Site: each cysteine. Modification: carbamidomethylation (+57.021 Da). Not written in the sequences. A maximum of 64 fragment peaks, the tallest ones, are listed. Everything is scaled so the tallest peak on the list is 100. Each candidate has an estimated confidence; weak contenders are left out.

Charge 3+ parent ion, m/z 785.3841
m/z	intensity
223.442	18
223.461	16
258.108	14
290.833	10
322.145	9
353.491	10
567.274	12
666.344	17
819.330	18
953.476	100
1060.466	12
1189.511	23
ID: KAQCDTDLQELVGMVVDASFK
Confidence: 90%
Other contenders: none
Precursor mass error: +0.5 ppm | Cleavages seen: 6 of 20 | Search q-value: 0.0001 | Species: Nitrososphaera viennensis
Fragment annotation:
258.108 int. QE
567.274 y5
666.344 y6
819.330 b7
953.476 y9
1060.466 b9
1189.511 b10

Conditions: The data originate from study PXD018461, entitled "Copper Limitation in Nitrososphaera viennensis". The sample under study is from Nitrososphaera viennensis EN76. Sample conditions: strain: EN76; material: cells; treatment: copper limitation (TETA chelator); time: 13 days; extract: TRIzol protein extract. The sample was digested using trypsin. Acquisition instrument: Q Exactive Plus. Fragments with a clear isotope pattern were recalculated as singly charged ions.